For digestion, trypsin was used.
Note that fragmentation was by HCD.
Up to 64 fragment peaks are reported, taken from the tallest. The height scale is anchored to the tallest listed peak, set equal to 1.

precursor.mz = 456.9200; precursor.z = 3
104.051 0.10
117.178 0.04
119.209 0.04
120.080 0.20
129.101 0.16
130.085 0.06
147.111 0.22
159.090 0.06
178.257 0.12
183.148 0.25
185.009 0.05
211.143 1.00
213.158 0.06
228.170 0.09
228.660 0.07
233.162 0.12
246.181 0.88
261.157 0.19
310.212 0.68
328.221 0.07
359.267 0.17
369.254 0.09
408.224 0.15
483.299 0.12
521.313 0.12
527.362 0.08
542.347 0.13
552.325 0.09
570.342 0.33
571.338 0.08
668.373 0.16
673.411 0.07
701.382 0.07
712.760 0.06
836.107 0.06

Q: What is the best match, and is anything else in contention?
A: RVINSMFIFNK
Conf.: 99%
Next best: -

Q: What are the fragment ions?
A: b5 = 570.34; y1 = 147.11; b2-NH3++ = 120.08; y2 = 261.16; y5 = 668.37; y1-H2O = 129.10; y3 = 408.22; b4 = 483.30; y4 = 521.31; immonium M = 104.05; b3 = 369.25; b5-H2O = 552.33; b6 = 701.38; y1-NH3 = 130.09

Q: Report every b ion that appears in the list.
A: b3, b4, b5 and b6.

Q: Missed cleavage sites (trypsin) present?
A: Yes; the enzyme missed 1, after R1.

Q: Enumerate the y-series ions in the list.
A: y1, y2, y3, y4 and y5.

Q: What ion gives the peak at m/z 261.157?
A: m/z 261.157: y2, the last 2 residues (NK), charge 1+.